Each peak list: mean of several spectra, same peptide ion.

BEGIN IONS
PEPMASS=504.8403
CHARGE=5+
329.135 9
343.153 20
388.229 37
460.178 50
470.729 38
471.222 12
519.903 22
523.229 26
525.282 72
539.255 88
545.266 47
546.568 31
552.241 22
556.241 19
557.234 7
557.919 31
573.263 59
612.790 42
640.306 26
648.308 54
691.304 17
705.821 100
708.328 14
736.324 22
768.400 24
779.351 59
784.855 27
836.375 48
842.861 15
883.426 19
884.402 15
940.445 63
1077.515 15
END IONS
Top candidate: MVN[Deamidated]NIYLNFDAFHGDKDHGGVR (low); or MVNN[Deamidated]IYLNFDAFHGDKDHGGVR (low)
Marked peaks for the first candidate: 388.229: y4, 525.282: y5, 640.306: y6, 768.400: y7, 883.426: y8, 940.445: y9, 470.729: y9++, 1077.515: y10, 539.255: y10++, 612.790: y11++, 648.308: y12++, 705.821: y13++, 779.351: y14++, 519.903: y14+++, 836.375: y15++, 557.919: y15+++, 460.178: b4, 573.263: b5, 736.324: b6, 884.402: y16-NH3++, 556.241: b5-NH3, 545.266: a5, 708.328: a6, 343.153: int N[Deamidated]NI, 471.222: y9++ isotope, 557.234: b5-NH3 isotope

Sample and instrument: Biological source: Zea mays. Fragmentation = CID.